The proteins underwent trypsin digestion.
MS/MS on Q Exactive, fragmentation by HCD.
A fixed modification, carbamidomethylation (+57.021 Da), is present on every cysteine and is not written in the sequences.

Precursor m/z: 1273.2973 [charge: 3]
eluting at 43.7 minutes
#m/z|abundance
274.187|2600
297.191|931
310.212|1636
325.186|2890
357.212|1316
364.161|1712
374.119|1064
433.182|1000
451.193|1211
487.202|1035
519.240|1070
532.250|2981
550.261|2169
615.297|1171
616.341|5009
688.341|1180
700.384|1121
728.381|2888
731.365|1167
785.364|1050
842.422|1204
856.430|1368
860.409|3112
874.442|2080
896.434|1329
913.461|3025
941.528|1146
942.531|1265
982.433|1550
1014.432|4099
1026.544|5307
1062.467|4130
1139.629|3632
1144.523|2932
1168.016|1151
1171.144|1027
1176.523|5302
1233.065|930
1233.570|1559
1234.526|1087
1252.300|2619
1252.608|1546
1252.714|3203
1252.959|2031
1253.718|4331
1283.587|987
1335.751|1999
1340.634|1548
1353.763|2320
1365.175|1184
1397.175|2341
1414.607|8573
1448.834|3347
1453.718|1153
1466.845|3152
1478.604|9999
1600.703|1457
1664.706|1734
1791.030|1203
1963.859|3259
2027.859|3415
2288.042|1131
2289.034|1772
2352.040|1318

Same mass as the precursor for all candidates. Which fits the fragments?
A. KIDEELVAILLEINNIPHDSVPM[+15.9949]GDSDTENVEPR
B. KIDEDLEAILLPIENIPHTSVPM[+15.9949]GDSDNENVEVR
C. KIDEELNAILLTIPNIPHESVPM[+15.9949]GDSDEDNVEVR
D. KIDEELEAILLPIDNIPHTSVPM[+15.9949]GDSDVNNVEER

KIDEELNAILLTIPNIPHESVPM[+15.9949]GDSDEDNVEVR, listed as C. A count of matched b and y ions gives 3 for A, 6 for B, 25 for C and 5 for D.

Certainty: high
Interpreted peaks: 274.187 is y2; 616.341 is y5; 731.365 is y6; 860.409 is y7; 1062.467 is y9; 1234.526 is y11; 1478.604 is y13; 1664.706 is y15; 2027.859 is y18; 1014.432 is y18^2; 2352.040 is y21; 1176.523 is y21^2; 1233.065 is y22^2; 1283.587 is y23^2; 357.212 is b3; 615.297 is b5; 728.381 is b6; 842.422 is b7; 913.461 is b8; 1026.544 is b9; 1139.629 is b10; 1252.714 is b11; 1353.763 is b12; 1466.845 is b13; 1791.030 is b16; 1414.607 is y13-64; 1600.703 is y15-64; 1963.859 is y18-64; 982.433 is y18-64^2; 2288.042 is y21-64; 1144.523 is y21-64^2; 1168.016 is y21-17^2; 896.434 is b8-17; 1335.751 is b12-18; 1448.834 is b13-18; 700.384 is a6; 325.186 is IPN internal; 364.161 is PHE internal; 374.119 is DEE internal; 451.193 is PHES internal; 487.202 is IDEE internal; 550.261 is PHESV internal; 688.341 is PNIPHE internal; 1233.570 is y22^2 iso1; 1253.718 is b11 iso1; 2289.034 is y21-64 iso1